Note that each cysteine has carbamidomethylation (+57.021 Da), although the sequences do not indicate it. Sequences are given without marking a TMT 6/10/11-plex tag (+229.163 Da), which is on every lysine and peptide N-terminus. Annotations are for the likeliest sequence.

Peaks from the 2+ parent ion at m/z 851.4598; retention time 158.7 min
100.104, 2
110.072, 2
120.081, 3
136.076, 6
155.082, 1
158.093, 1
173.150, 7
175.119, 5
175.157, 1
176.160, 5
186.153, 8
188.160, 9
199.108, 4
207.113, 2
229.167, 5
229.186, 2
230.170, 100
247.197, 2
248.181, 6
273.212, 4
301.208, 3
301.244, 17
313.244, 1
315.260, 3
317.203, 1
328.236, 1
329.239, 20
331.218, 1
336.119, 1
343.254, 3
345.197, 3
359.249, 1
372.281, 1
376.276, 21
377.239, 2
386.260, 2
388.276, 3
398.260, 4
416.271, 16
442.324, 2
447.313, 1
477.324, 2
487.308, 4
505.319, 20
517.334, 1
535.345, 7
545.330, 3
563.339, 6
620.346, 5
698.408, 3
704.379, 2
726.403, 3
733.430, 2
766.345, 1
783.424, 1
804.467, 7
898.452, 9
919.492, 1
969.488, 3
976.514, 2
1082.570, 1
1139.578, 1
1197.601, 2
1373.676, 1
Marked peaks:
- y1 +K, 376.28
- y2 +E, 505.32
- y3 +D, 620.35
- y4 +L, 733.43
- y5 +A, 804.47
- y6 +D, 919.49
- y7 +G, 976.51
- y8 +Y, 1139.58
- y10 +SF, 1373.68
- b1 +V, 329.24
- b2 +S, 416.27
- b3 +F, 563.34
- b4 +Y, 726.40
- b5 +G, 783.42
- b6 +D, 898.45
- b7 +A, 969.49
- b8 +L, 1082.57
- b9 +D, 1197.60
- y1-NH3, 359.25
- y2-H2O, 487.31
- b2-H2O, 398.26
- b3-H2O, 545.33
- a1, 301.24
- a2, 388.28
- a3, 535.35
- a4, 698.41
- int. YGD, 336.12
- immonium F, 120.08
- immonium Y, 136.08
- intact tag, 230.17
Possible peptides:
- VSFYGDALDEK	very strong
Bonds covered: 10 of 10; Neutral mass: 1700.905 Da; Order not shown by the fragments: none

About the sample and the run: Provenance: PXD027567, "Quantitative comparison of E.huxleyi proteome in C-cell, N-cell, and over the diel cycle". This one is from Emiliania huxleyi. The enzyme used for digestion was trypsin. The fragmentation method was HCD, and the measurements were made on Q Exactive HF.